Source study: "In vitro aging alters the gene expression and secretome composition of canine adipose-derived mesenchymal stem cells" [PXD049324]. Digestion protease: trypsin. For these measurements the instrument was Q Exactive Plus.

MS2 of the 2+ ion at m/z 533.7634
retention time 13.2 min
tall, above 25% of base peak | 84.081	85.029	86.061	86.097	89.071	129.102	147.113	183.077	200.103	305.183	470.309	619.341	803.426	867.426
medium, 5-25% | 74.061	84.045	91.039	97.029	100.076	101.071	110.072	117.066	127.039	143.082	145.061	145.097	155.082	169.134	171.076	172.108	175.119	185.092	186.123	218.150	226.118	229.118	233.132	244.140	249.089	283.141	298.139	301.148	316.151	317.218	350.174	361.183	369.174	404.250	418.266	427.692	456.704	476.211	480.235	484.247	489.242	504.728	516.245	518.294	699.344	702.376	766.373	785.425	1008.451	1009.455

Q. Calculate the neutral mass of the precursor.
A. 1065.512 Da, calculated as (m/z − 1.00728) × 2.

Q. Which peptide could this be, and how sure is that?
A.
#1 AQTM(+15.99)TNSGIK [99%]

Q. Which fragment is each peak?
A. imm. T at 74.061; imm. Q-NH3 at 84.045; imm. K-NH3 at 84.081; imm. L/I at 86.097; imm. Q at 101.071; y1-H2O+ at 129.102; y1+ at 147.113; a2+ at 172.108; b2-NH3+ at 183.077; b2+ at 200.103; b3-H2O+ at 283.141; b3+ at 301.148; y3+ at 317.218; y4+ at 404.250; y9-H2O++ at 489.242; y5+ at 518.294; y6+ at 619.341; y7-CH4SO+ at 702.376; y7+ at 766.373; y8-CH4SO+ at 803.426; y8+ at 867.426